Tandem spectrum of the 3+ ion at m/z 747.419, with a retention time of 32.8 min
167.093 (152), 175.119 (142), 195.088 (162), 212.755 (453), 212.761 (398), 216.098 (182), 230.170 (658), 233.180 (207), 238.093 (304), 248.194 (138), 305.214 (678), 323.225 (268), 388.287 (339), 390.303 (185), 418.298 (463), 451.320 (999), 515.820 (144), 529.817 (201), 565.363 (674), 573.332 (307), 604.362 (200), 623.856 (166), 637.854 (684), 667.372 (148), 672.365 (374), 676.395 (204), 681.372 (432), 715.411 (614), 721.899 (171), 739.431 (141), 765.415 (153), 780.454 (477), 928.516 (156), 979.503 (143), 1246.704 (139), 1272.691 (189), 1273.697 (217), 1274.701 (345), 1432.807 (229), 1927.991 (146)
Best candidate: [+304.2071]-LRENQLSESVSQNK[+304.2071]
ID confidence: 0.99
PTMs: a TMTpro tag on the N-terminus and a TMTpro tag on K14
Monoisotopic mass: 2239.2418 Da
Protein match: RUN domain-containing protein 3B (Rundc3b, Q3B7K9)
Protein positions: 271-284
Protein's organism: Rattus norvegicus
Stretches of unproven order: R2-L6, S11-Q12
Labelled peaks:
167.093 152 ?
175.119 142 ?
195.088 162 ?
212.755 453 ?
212.761 398 ?
216.098 182 int. SQ
230.170 658 ?
233.180 207 ?
238.093 304 ?
248.194 138 ?
305.214 678 whole tag
323.225 268 ?
388.287 339 ?
390.303 185 a1
418.298 463 b1
451.320 999 y1
515.820 144 ?
529.817 201 b6²⁺
565.363 674 y2
573.332 307 b7²⁺
604.362 200 ?
623.856 166 ?
637.854 684 b8²⁺
667.372 148 ?
672.365 374 b9-H2O²⁺
676.395 204 y3-NH3
681.372 432 b9²⁺
715.411 614 ?
721.899 171 b10-H2O²⁺
739.431 141 ?
765.415 153 b11-H2O²⁺
780.454 477 y4
928.516 156 b5-NH3
979.503 143 ?
1246.704 139 a8
1272.691 189 ?
1273.697 217 ?
1274.701 345 b8
1432.807 229 ?
1927.991 146 ?

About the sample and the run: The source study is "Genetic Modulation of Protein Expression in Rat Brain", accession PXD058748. The biological source of the sample is Rattus norvegicus. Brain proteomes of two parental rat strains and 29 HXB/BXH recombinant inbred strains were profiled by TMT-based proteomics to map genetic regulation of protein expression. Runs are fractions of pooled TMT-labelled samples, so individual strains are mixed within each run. Sample details: material: whole brain. Proteolysis: trypsin. MS/MS on Orbitrap Fusion, fragmentation by HCD.